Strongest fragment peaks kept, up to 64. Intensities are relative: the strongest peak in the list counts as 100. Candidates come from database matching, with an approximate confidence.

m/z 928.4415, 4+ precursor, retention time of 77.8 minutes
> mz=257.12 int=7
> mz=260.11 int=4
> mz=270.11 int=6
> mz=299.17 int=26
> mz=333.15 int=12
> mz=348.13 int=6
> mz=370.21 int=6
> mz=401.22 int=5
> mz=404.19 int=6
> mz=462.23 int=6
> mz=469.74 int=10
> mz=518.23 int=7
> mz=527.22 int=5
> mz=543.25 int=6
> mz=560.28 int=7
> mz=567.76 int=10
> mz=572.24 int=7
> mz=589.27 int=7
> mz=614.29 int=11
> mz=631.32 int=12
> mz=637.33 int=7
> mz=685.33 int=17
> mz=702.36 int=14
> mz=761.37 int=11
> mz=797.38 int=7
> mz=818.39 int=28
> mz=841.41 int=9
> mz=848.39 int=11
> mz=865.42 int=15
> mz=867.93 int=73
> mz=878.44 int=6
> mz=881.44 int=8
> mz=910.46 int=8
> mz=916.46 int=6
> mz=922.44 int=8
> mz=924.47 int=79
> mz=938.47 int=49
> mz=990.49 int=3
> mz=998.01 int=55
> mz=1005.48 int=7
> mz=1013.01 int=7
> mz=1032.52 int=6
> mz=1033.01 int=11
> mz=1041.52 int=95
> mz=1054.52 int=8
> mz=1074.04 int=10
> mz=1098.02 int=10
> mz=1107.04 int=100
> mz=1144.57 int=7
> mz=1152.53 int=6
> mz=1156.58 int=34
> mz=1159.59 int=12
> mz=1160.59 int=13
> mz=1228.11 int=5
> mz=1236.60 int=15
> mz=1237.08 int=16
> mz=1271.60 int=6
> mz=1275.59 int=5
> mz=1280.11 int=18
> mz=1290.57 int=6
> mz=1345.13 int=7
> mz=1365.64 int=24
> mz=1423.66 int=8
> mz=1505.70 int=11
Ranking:
  INAFNAAYGTESC(cam)VMSFIVNRPSNEPGFYLE(cam)R	moderate, 70%
Measured neutral mass: 3709.737 Da
Assignments:
1107.04: y18 2+
1041.52: y17 2+
924.47: y15 2+
867.93: y14 2+
998.01: y16 2+
938.47: y7
1156.58: y19 2+
818.39: y13 2+
299.17: b3
1365.64: y11
1280.11: y21 2+
685.33: b7-NH3
865.42: b8
1236.60: y20 2+
702.36: b7
631.32: b6
333.15: internal NAF
848.39: b8-NH3
761.37: y12 2+
614.29: b6-NH3
1033.01: y17-NH3 2+
469.74: y7 2+
841.41: y6
1423.66: y24 2+
922.44: b9
1005.48: b10-H2O
257.12: internal NAA
560.28: b5
637.33: y4
1152.53: b11
543.25: b5-NH3
1271.60: y21-NH3 2+
1032.52: y17-H2O 2+
404.19: internal AFNA
260.11: internal C(cam)V

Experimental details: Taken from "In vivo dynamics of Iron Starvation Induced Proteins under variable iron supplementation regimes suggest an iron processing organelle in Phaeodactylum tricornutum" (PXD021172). The sample material stems from Phaeodactylum tricornutum. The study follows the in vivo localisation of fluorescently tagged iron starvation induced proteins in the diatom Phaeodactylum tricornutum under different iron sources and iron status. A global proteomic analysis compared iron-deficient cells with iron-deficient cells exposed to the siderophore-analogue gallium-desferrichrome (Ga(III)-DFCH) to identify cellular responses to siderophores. The sample: material: cells. The peptides come from proteins digested with trypsin. MS/MS acquired on Q Exactive Plus.